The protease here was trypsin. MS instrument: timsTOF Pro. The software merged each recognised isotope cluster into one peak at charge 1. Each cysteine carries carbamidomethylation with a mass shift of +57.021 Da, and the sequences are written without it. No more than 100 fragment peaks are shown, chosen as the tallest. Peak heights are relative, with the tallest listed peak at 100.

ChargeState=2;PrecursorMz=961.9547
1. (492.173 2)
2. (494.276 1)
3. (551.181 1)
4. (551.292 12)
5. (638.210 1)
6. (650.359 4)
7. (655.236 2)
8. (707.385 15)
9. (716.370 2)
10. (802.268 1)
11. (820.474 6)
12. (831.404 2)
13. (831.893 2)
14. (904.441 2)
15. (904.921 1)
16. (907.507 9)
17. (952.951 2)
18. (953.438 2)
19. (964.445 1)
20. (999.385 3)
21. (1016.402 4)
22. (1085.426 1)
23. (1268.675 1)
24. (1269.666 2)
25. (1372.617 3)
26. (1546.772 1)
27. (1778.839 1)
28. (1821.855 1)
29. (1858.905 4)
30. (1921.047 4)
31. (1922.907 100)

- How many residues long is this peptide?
  Residues: 16.

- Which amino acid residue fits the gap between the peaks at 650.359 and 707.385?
  Observed difference: 57.026. Matching residue: glycine (G). Residue mass: 57.021.

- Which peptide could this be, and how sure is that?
  NFDDYM(+15.99)K(+86.04)SLGVGFATR, probability 0.90

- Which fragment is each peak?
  [(494.276, "y4"), (551.292, "y5 +G"), (650.359, "y6 +V"), (707.385, "y7 +G"), (820.474, "y8 +L"), (907.507, "y9 +S"), (1268.675, "y11 +M(+15.99)K(+86.04)"), (716.370, "y12^2 +Y"), (1546.772, "y13 +D"), (831.404, "y14^2 +D"), (904.921, "y15^2 +F"), (492.173, "b4"), (655.236, "b5 +Y"), (802.268, "b6 +M(+15.99)"), (1016.402, "b7 +K(+86.04)"), (1372.617, "b11"), (638.210, "b5-NH3"), (999.385, "b7-NH3"), (1085.426, "b8-H2O"), (952.951, "precursor-H2O^2"), (953.438, "precursor-NH3^2"), (1922.907, "precursor")]

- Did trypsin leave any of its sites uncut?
  There are none.

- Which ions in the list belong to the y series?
  y4, y5, y6, y7, y8, y9, y11, y12, y13, y14 and y15.

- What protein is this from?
  Fatty acid-binding protein, heart (Fabp3, P11404), residues 16 to 31.